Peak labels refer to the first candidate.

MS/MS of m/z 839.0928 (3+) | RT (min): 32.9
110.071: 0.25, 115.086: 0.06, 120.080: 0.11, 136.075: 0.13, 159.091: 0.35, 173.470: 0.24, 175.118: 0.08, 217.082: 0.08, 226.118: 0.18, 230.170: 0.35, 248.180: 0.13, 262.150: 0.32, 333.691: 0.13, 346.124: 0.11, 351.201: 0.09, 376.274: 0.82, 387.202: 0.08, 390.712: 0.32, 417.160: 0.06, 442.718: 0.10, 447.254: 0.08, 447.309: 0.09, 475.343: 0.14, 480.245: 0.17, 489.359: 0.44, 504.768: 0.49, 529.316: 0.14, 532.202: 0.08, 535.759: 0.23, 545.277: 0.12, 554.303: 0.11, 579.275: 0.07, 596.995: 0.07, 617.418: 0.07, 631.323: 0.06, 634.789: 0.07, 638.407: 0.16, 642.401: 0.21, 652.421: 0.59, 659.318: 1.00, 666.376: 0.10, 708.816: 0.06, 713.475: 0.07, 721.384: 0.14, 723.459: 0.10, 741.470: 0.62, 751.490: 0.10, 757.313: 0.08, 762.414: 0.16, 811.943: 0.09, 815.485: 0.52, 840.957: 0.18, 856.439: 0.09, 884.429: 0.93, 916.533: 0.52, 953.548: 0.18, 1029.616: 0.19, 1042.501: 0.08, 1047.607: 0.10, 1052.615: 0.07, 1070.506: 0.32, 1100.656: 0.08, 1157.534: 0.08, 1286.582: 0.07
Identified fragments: 136.08 [Y immonium], 159.09 [W immonium], 217.08 [internal SE], 226.12 [internal PQ], 230.17 [tag ion], 346.12 [internal SEE], 376.27 [y1], 417.16 [internal SEEA], 489.36 [y2], 532.20 [internal WSEE], 545.28 [b3], 631.32 [a4], 652.42 [y3], 659.32 [b4], 757.31 [internal PQWSEE], 815.49 [y4], 856.44 [a6], 884.43 [b6], 916.53 [y5], 1029.62 [y6], 1070.51 [b7], 1100.66 [y7], 1157.53 [b8], 1286.58 [b9]
Ranking:
1) [+229.1629]-DEANPQWSEEALTYYLK[+229.1629] 0.99
Elemental formula: C109[13C]8H173N23[15N]2O36
Calculated mass: 2514.2684 Da
Error: -4.7 ppm
Share of listed intensity explained: 54%
Residues whose order the peaks leave open: D1-A3, P5-Q6
Another precursor seems to contribute: [+229.1629]-TPITVPPGVELQVSDLYVK[+229.1629], charge 3, m/z 838.49; its peaks: 475.34 [y2], 638.41 [y3], 642.40 [b4], 741.47 [b5], 751.49 [y4], 953.55 [y6], 1052.62 [y7]

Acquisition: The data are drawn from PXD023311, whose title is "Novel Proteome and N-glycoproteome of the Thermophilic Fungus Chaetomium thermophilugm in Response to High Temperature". Biological source: Thermochaetoides thermophila. Sample details: strain: CGMCC 3.17990; material: mycelium; medium: CCM medium; time: 3 days growth; temperature: 30, 50 and 55 °C mixed in one TMT set; fraction: 11. The digesting enzyme was trypsin. Measured on Q Exactive Plus (HCD).